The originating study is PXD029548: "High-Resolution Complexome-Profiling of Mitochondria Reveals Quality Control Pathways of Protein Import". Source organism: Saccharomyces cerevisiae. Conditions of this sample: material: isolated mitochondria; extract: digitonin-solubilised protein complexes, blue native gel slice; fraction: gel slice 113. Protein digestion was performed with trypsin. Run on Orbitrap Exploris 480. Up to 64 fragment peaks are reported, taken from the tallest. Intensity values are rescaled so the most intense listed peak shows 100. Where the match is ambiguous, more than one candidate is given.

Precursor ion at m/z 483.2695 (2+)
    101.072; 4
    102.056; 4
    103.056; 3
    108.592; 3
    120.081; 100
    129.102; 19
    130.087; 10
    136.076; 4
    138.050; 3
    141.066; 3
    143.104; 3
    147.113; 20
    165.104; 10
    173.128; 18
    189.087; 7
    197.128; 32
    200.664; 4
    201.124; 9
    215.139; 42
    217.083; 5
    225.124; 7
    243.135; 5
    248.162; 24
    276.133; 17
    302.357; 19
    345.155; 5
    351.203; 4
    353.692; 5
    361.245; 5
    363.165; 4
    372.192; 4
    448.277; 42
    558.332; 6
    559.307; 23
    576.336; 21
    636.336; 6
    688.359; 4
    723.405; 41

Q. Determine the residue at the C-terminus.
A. That is lysine (K).

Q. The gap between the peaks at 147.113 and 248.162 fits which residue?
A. The difference is 101.049, which corresponds to threonine (T), residue mass 101.048.

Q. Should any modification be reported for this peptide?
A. Negative.

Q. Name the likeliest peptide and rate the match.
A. ELFQSLTK
Match confidence: firm, 99%

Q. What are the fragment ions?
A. imm. Q (101.072), a1 (102.056), imm. F (120.081), y1-H2O (129.102), y1-NH3 (130.087), y1 (147.113), internal-SL-CO (173.128), internal-SL (201.124), a2 (215.139), b2-H2O (225.124), b2 (243.135), y2 (248.162), internal-FQ (276.133), internal-FQS-H2O (345.155), y6-NH3++ (353.692), y3 (361.245), internal-FQS (363.165), b3-H2O (372.192), y4 (448.277), y5-NH3 (559.307), y5 (576.336), y6 (723.405)